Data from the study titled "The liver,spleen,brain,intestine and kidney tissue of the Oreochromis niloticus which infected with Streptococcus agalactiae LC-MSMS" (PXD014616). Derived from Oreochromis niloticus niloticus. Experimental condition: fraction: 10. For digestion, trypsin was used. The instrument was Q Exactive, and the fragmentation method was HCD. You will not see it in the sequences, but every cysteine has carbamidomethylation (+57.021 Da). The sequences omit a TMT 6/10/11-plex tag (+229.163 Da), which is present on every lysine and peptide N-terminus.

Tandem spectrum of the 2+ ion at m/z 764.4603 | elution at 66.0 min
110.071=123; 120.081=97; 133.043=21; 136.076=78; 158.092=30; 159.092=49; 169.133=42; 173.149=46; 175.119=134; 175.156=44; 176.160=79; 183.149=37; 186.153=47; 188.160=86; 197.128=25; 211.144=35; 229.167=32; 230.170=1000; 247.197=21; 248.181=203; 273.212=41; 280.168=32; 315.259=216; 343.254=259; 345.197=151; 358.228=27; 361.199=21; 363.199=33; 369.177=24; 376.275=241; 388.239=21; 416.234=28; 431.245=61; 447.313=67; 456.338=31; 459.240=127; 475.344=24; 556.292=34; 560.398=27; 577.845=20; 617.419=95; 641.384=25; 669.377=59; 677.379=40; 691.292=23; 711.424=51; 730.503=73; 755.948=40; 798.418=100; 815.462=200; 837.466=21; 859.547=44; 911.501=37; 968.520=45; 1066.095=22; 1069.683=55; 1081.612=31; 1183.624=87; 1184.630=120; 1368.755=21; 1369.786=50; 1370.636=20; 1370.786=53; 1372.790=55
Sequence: DNPLELGLAK
Confidence: 99%
PTMs: only the fixed ones | Precursor error: -0.9 ppm | Bond coverage: 9 of 9 | From protein: Leucine-rich repeat-containing protein 59 (lrrc59, I3JMK7) | Location: 116-125 | Taxon: Oreochromis niloticus
Matched peaks: 230.17 tag ion, 345.20 b1, 376.28 y1, 431.25 a2, 447.31 y2, 459.24 b2, 556.29 b3, 560.40 y3, 617.42 y4, 641.38 a4, 669.38 b4, 730.50 y5, 755.95 precursor-NH3(2+), 798.42 b5, 859.55 y6, 911.50 b6, 968.52 b7, 1069.68 y8, 1081.61 b8